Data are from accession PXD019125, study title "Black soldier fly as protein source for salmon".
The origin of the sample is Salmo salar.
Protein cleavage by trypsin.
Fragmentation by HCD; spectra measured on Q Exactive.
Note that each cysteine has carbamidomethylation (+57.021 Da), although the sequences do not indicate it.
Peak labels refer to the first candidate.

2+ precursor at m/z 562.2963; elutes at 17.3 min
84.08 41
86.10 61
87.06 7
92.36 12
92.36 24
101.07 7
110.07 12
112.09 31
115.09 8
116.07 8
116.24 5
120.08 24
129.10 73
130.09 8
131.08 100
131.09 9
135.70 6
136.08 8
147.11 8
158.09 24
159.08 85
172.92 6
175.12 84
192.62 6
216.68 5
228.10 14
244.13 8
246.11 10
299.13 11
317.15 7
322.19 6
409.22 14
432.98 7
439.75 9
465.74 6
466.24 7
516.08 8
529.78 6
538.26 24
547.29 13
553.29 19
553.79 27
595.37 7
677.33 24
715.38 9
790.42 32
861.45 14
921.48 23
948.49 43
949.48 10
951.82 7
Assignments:
175.12  y1
322.19  y2
409.22  y3
538.26  y4
439.75  y7^2
159.08  b2
246.11  b3
317.15  b4
715.38  b7
949.48  b9
158.09  y1-17
677.33  y5-17
790.42  y6-17
861.45  y7-17
948.49  y8-17
228.10  b3-18
299.13  b4-18
131.08  a2
921.48  a9
553.29  precursor-18^2
553.79  precursor-17^2
86.10  imm. L/I
112.09  imm. R-17
120.08  imm. F
Top candidate: SASALRESFR [99%]
Mods: none
Formula: C47H78N16O16
Calculated monoisotopic mass: 1122.5782 Da
Error: -0.1 ppm
Share of listed intensity explained: 69%
From protein: Protein disulfide-isomerase (PDIA3, B5X1H7)
Protein positions: 163-172
Taxon: Salmo salar
Precursor neutral mass: 1122.578 Da
Stretches of unproven order: S1-A2, L5-R6